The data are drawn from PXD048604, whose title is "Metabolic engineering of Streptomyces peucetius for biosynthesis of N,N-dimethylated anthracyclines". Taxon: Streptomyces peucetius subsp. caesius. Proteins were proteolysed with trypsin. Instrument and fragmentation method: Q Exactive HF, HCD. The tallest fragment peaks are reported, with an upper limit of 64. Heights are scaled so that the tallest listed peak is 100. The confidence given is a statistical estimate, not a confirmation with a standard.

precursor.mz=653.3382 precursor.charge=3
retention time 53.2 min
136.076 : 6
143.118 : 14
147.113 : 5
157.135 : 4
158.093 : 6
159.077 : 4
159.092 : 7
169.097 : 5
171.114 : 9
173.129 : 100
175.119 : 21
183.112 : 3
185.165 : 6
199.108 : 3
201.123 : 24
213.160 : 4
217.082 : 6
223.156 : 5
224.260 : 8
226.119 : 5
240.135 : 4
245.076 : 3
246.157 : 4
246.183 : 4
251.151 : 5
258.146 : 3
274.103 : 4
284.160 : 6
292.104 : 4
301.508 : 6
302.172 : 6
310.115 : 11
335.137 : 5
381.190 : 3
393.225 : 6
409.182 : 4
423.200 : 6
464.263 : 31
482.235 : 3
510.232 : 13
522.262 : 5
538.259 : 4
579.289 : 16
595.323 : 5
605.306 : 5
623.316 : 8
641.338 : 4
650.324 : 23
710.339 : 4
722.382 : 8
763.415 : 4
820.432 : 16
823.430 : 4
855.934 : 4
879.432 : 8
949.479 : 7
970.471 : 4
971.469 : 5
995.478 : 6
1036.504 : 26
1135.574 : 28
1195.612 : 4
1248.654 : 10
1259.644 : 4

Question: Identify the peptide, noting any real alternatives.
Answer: TVTVGDHIVSEGLADAFAR
Estimated confidence: high
Runners-up: nothing close

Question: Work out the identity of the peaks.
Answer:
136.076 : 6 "?"
143.118 : 14 "int GL-CO"
147.113 : 5 "?"
157.135 : 4 "?"
158.093 : 6 "y1-NH3"
159.077 : 4 "?"
159.092 : 7 "?"
169.097 : 5 "?"
171.114 : 9 "int GL"
173.129 : 100 "a2"
175.119 : 21 "y1"
183.112 : 3 "b2-H2O"
185.165 : 6 "int IV-CO"
199.108 : 3 "?"
201.123 : 24 "b2"
213.160 : 4 "int IV"
217.082 : 6 "int SE"
223.156 : 5 "int HI-CO"
224.260 : 8 "?"
226.119 : 5 "?"
240.135 : 4 "int TVG-H2O"
245.076 : 3 "?"
246.157 : 4 "y2"
246.183 : 4 "?"
251.151 : 5 "int HI"
258.146 : 3 "int TVG"
274.103 : 4 "int SEG"
284.160 : 6 "b3-H2O"
292.104 : 4 "?"
301.508 : 6 "?"
302.172 : 6 "b3"
310.115 : 11 "int GDH"
335.137 : 5 "?"
381.190 : 3 "?"
393.225 : 6 "y3"
409.182 : 4 "int VGDH"
423.200 : 6 "int GDHI"
464.263 : 31 "y4"
482.235 : 3 "?"
510.232 : 13 "?"
522.262 : 5 "?"
538.259 : 4 "?"
579.289 : 16 "y5"
595.323 : 5 "?"
605.306 : 5 "?"
623.316 : 8 "?"
641.338 : 4 "?"
650.324 : 23 "y6"
710.339 : 4 "b7"
722.382 : 8 "?"
763.415 : 4 "y7"
820.432 : 16 "y8"
823.430 : 4 "b8"
855.934 : 4 "?"
879.432 : 8 "y17++"
949.479 : 7 "y9"
970.471 : 4 "?"
971.469 : 5 "?"
995.478 : 6 "?"
1036.504 : 26 "y10"
1135.574 : 28 "y11"
1195.612 : 4 "b12"
1248.654 : 10 "y12"
1259.644 : 4 "?"

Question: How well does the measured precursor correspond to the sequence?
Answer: Referenced to the computed m/z of 653.3374, the error is +1.2 ppm.

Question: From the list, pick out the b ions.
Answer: b2, b3, b7, b8 and b12.

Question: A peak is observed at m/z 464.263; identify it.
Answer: m/z 464.263, ion y4, the last 4 residues (AFAR), charge 1+.